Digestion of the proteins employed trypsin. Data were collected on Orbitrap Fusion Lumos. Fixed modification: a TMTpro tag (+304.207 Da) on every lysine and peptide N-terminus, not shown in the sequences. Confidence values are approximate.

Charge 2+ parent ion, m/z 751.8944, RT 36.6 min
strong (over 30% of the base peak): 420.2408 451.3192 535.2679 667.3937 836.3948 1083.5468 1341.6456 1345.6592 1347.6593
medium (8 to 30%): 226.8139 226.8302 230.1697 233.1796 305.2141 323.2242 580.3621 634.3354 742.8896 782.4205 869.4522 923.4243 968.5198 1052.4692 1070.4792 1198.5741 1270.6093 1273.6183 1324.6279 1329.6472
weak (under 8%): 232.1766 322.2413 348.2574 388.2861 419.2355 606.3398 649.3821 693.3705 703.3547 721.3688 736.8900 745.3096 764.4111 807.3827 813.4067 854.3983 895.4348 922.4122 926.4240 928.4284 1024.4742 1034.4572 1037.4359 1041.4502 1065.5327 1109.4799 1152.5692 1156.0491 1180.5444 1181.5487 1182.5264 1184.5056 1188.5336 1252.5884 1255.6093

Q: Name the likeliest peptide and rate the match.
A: N[Deamidated]DVSDSEK, 99%

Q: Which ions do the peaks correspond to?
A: 305.2141 whole tag | 420.2408 b1 | 451.3192 y1 | 535.2679 b2 | 580.3621 y2 | 606.3398 a3 | 634.3354 b3 | 649.3821 y3-H2O | 667.3937 y3 | 693.3705 a4 | 703.3547 b4-H2O | 721.3688 b4 | 742.8896 precursor-H2O++ | 764.4111 y4-H2O | 782.4205 y4 | 836.3948 b5 | 869.4522 y5 | 895.4348 a6 | 923.4243 b6 | 968.5198 y6 | 1024.4742 a7 | 1034.4572 b7-H2O | 1052.4692 b7 | 1065.5327 y7-H2O | 1083.5468 y7

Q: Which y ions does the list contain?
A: y1, y2, y3, y4, y5, y6 and y7.

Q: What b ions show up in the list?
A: b1, b2, b3, b4, b5, b6 and b7.

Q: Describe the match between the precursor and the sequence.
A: Against the calculated m/z of 751.8951, the error is -1.0 ppm.

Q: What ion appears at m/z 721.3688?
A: What appears at m/z 721.3688 is b4, namely the first 4 residues (NDVS), charge 1+.